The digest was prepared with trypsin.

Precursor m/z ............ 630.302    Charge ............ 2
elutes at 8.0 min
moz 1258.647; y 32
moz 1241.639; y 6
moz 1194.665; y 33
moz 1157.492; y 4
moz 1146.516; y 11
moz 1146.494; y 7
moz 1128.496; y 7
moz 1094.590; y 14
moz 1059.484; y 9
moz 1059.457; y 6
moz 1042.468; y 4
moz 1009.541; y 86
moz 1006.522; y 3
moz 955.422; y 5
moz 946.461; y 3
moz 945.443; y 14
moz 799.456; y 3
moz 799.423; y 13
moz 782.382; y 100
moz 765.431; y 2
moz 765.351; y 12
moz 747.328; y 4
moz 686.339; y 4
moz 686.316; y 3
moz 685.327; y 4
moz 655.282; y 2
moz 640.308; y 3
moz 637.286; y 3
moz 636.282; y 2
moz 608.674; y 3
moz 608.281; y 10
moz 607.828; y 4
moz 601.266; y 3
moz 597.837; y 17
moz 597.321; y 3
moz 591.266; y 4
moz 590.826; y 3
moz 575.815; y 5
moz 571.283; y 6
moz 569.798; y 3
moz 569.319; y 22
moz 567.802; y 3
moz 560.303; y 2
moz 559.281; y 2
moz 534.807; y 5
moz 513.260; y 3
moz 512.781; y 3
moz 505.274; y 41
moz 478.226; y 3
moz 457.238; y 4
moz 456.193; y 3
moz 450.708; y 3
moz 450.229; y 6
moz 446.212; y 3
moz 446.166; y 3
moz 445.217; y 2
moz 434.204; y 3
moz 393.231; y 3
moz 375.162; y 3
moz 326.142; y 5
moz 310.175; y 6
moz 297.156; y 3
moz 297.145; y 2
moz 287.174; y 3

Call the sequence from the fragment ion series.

The neutral mass calculated from the precursor m/z 630.302 and charge 2+ is 1258.589 Da.

y ions in order from the C-terminus, measured from water plus a proton (19.018):
y2 310.175: +291.157 = a gap that could be K + Y
y3 457.238: +147.063 = F
y4 571.283: +114.045 = N
y5 685.327: +114.044 = N
y6 782.382: +97.055 = P
y7 945.443: +163.061 = Y
y8 1059.484: +114.041 = N
y9 1146.516: +87.032 = S
Step from the final y ion to the whole peptide (MH+): 113.08 = L/I

What the steps support is LSNYPNNF[291.157]; they leave the rest open. L stands for leucine or isoleucine, which have the same mass.

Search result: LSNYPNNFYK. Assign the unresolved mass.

- YK: calculated 291.158, observed 291.157
The whole peptide comes to 1258.598 Da, against 1258.589 measured.

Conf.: firm, 99%
Fragment ions: 310.175 (y2 +YK), 457.238 (y3 +F), 571.283 (y4 +N), 685.327 (y5 +N), 782.382 (y6 +P), 945.443 (y7 +Y), 1059.484 (y8 +N), 1146.516 (y9 +S), 478.226 (b4), 765.351 (y6-NH3), 1042.468 (y8-NH3), 1128.496 (y9-H2O), 297.156 (b3-H2O), 287.174 (a3), 450.229 (a4), 326.142 (PNN internal), 375.162 (NYP internal)